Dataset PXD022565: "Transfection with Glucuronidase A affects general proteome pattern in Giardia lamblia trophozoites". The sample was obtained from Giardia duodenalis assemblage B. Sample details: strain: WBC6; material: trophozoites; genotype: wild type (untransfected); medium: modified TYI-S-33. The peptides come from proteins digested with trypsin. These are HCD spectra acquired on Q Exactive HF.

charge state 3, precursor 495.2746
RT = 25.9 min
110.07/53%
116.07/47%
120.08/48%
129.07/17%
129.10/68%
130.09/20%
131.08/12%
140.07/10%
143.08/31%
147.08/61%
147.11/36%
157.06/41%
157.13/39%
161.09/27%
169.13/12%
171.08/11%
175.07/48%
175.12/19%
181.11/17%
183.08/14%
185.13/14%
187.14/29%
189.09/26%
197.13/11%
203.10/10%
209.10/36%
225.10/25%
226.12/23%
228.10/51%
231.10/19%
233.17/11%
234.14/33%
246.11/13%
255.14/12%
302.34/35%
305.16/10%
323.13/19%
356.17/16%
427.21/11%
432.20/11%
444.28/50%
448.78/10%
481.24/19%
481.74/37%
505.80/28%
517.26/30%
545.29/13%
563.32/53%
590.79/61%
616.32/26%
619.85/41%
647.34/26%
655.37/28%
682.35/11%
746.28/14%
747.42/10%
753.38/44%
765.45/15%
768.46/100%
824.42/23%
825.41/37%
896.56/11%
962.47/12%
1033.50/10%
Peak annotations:
mz,ion
147.11,y1
234.14,y2
444.28,y4
768.46,y7
896.56,y8
448.78,y8 2+
505.80,y9 2+
563.32,y10 2+
619.85,y11 2+
655.37,y12 2+
175.07,b2
246.11,b3
129.10,y1-H2O
130.09,y1-NH3
157.06,b2-H2O
228.10,b3-H2O
147.08,a2
Peptide: SSAIDNKPNLPLSK
Probability correct: 99%
Molecular formula: C64H110N18O22
Cleavages seen: 9 of 13
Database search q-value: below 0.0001
Observed mass: 1482.802 Da
Residues the ladder does not order: P8-L10, P11-L12
Probably mixed in: STIFAHAHALC[+57.0215]PR/3 at m/z 494.25, with y1 175.12, b2 189.09, y3 432.20, y4 545.29, y5 616.32, y6 753.38, y7 824.42